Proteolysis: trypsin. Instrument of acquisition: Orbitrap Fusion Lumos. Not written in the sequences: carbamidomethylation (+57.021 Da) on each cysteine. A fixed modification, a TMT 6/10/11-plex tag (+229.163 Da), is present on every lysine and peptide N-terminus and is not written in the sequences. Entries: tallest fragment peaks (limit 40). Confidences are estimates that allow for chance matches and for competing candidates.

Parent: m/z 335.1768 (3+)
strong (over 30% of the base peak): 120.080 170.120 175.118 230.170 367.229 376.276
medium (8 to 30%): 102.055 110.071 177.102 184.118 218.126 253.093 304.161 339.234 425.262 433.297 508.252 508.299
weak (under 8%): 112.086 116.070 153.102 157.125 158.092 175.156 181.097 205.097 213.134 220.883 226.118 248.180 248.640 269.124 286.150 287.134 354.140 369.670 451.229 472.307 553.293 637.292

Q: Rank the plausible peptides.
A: HEGPPHT
How sure: 0.95

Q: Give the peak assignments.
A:
102.055	y1-H2O
110.071	Imm-H
184.118	b1++
226.118	y4++
230.170	whole tag
248.640	b2++
339.234	a1
367.229	b1
451.229	y4
508.252	y5
553.293	b3
637.292	y6

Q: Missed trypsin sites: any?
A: No missed cleavages.

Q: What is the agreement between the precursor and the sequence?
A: The calculated m/z comes out at 335.1768, for an error of 0.0 ppm.

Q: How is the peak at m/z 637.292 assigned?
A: m/z 637.292 is labelled y6, which refers to the last 6 residues (EGPPHT), charge 1+.